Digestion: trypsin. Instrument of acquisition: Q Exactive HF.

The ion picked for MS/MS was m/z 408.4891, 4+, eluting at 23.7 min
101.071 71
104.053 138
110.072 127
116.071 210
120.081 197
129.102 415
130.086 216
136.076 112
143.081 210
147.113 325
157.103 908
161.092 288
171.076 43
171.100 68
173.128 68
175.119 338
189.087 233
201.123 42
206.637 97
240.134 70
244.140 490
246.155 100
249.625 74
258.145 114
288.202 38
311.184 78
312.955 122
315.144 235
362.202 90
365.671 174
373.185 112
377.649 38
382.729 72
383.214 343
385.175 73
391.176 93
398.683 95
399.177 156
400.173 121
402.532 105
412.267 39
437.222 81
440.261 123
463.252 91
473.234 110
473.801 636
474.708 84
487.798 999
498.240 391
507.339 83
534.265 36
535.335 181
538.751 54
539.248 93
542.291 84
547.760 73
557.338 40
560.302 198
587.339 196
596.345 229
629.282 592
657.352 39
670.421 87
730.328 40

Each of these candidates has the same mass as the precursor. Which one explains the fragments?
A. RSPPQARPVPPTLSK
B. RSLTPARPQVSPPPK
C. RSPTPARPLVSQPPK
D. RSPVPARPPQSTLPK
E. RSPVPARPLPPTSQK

Option E: RSPVPARPLPPTSQK.

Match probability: 99%
Explained peaks:
* 101.071 = imm Q
* 129.102 = y1-H2O
* 130.086 = y1-NH3
* 147.113 = y1
* 171.100 = b3(2+)
* 244.140 = b2
* 258.145 = y2-NH3
* 362.202 = y3
* 382.729 = b7(2+)
* 412.267 = a4
* 440.261 = b4
* 463.252 = y4
* 487.798 = b9(2+)
* 535.335 = internal-PARPL
* 542.291 = y5-H2O
* 560.302 = y5
* 587.339 = y11-H2O(2+)
* 596.345 = y11(2+)
* 657.352 = y6